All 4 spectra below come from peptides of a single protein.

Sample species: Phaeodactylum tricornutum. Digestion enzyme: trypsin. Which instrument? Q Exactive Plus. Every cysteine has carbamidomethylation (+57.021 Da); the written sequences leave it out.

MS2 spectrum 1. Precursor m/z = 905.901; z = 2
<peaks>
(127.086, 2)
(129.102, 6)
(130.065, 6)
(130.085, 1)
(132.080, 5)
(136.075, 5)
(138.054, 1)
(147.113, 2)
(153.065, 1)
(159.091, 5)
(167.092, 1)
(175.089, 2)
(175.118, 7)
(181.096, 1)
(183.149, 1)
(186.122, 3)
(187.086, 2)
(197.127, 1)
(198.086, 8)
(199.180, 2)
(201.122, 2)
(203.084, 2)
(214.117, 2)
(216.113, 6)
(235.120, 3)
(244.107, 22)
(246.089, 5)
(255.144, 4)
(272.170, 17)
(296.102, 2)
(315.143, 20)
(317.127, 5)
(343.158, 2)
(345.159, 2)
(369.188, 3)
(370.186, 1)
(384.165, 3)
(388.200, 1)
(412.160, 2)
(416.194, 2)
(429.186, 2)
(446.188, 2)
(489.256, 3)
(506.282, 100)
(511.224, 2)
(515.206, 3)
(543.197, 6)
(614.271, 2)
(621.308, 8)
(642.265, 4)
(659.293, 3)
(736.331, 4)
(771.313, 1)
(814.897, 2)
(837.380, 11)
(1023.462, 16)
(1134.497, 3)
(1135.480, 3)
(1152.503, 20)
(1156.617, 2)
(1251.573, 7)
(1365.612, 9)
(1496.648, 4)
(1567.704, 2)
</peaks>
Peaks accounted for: 175.118 y1 +R, 272.170 y2 +P, 506.282 y4 +PH, 621.308 y5 +D, 736.331 y6 +D, 837.380 y7 +T, 1023.462 y8 +W, 1152.503 y9 +E, 1251.573 y10 +V, 1365.612 y11 +N, 1496.648 y12 +M, 1567.704 y13 +A, 244.107 b2 +GW, 315.143 b3 +A, 446.188 b4 +M, 659.293 b6 +NV, 255.144 y2-NH3, 489.256 y4-NH3, 1134.497 y9-H2O, 1135.480 y9-NH3, 543.197 b5-NH3, 642.265 b6-NH3, 771.313 b7-NH3, 216.113 a2, 175.089 internal AM-CO, 186.122 internal NV-CO, 203.084 internal AM, 214.117 internal NV, 235.120 internal PH, 246.089 internal MN, 317.127 internal AMN, 343.158 internal NVE, 345.159 internal MNV, 416.194 internal AMNV, 159.091 immonium W
First choice: GWAMNVEWTDDPHPR
Confidence in the match: 99%

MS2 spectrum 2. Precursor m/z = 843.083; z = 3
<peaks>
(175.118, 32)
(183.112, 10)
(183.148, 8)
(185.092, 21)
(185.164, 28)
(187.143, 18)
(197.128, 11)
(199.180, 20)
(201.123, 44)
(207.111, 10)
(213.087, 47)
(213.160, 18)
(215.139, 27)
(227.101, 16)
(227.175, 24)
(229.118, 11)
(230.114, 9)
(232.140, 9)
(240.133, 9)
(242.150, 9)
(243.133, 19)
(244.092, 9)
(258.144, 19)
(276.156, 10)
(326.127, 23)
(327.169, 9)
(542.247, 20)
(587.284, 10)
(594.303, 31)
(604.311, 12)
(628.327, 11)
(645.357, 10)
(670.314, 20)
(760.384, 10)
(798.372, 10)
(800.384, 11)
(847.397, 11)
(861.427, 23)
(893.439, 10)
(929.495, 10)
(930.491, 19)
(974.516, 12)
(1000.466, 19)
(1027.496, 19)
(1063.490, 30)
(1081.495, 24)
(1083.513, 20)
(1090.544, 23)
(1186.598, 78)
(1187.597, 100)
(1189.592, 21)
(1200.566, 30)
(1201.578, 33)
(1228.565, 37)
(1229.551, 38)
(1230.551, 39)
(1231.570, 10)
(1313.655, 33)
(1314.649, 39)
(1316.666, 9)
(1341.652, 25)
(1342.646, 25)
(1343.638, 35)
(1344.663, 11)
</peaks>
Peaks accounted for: 276.156 y2 +EK, 645.357 y5 +QQI, 760.384 y6 +D, 861.427 y7 +T, 974.516 y8 +L, 1186.598 y10 +PD, 201.123 b3^2+ +MRL, 847.397 b7, 1081.495 b9 +FS, 1228.565 b10 +F, 1341.652 b11 +L, 258.144 y2-H2O, 628.327 y5-NH3, 1189.592 y20-H2O^2+, 243.133 b4-NH3^2+, 1063.490 b9-H2O, 1200.566 a10, 1313.655 a11, 542.247 internal PDLTD, 1187.597 y10 iso1, 1201.578 a10 iso1, 1314.649 a11 iso1, 1342.646 b11 iso1, 1343.638 b11 iso2
First choice: MRLTQGCFSFLPDLTDQQIEK
Confidence in the match: 99%

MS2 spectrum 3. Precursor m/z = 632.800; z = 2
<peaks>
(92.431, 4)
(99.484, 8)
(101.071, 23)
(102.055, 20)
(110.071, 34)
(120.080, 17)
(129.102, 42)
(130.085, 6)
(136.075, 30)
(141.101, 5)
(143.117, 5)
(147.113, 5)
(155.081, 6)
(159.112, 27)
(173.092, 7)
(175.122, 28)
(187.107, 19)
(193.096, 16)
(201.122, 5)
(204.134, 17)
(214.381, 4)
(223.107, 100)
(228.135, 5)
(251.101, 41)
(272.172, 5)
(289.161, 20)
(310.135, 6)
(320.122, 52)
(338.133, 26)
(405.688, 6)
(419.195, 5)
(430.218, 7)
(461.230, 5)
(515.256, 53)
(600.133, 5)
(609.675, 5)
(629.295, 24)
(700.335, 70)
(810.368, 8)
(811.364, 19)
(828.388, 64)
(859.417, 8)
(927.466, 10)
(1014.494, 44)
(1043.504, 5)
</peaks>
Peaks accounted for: 289.161 y3 +GGR, 515.256 y5 +PE, 629.295 y6 +N, 700.335 y7 +A, 828.388 y8 +Q, 927.466 y9 +V, 1014.494 y10 +S, 251.101 b2 +SY, 338.133 b3 +S, 811.364 y8-NH3, 320.122 b3-H2O, 419.195 b4-H2O, 223.107 a2, 310.135 a3, 159.112 internal SV-CO, 187.107 internal SV, 228.135 internal VQ, 101.071 immonium Q, 102.055 immonium E, 136.075 immonium Y
First choice: SYSVQANPEGGR
Confidence in the match: 99%

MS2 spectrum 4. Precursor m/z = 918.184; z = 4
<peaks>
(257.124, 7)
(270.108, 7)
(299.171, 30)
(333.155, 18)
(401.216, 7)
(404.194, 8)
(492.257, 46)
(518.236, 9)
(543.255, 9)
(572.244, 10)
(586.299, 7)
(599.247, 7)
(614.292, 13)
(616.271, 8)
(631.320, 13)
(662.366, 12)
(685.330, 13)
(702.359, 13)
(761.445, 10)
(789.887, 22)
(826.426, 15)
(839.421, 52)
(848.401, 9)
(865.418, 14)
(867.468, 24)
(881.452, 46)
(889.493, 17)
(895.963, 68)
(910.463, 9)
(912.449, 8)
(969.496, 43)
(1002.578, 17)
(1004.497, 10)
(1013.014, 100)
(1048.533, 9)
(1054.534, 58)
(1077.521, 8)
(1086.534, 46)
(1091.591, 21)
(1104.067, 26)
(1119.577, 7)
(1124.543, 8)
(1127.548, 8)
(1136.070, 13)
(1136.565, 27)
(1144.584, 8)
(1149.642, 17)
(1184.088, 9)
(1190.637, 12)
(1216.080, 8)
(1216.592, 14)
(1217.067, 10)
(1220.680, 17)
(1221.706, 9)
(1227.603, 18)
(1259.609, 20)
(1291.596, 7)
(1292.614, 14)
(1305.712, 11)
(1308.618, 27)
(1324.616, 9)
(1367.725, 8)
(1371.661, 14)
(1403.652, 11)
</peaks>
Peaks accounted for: 881.452 y7, 1124.543 y9 +NE, 1308.618 y11 +PS, 789.887 y13^2+ +NR, 839.421 y14^2+ +V, 895.963 y15^2+ +I, 969.496 y16^2+ +F, 1013.014 y17^2+ +S, 1086.534 y18^2+ +M[+15.9949], 1136.070 y19^2+ +V, 1216.080 y20^2+ +C, 299.171 b3 +INA, 631.320 b6 +FNA, 702.359 b7 +A, 865.418 b8 +Y, 1291.596 y11-NH3, 1004.497 y17-NH3^2+, 1054.534 y18-CH4SO^2+, 1077.521 y18-H2O^2+, 1104.067 y19-CH4SO^2+, 1127.548 y19-NH3^2+, 1184.088 y20-CH4SO^2+, 543.255 b5-NH3, 614.292 b6-NH3, 685.330 b7-NH3, 848.401 b8-NH3, 257.124 internal NAA, 333.155 internal NAF, 404.194 internal AFNA, 1136.565 y19^2+ iso1, 1216.592 y20^2+ iso1
First choice: INAFNAAYGTESCVM[+15.9949]SFIVNRPSNEPGFYLER
Confidence in the match: 99%

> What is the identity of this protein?
Multifunctional fusion protein (rbcS, Q9TK51).

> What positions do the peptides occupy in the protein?
MRLTQGCFSFLPDLTDQQIEK (1-21), GWAMNVEWTDDPHPR (30-44), INAFNAAYGTESCVMSFIVNRPSNEPGFYLER (82-113), SYSVQANPEGGR (127-138).

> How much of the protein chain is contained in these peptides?
80 of the 139 residues, or 58%.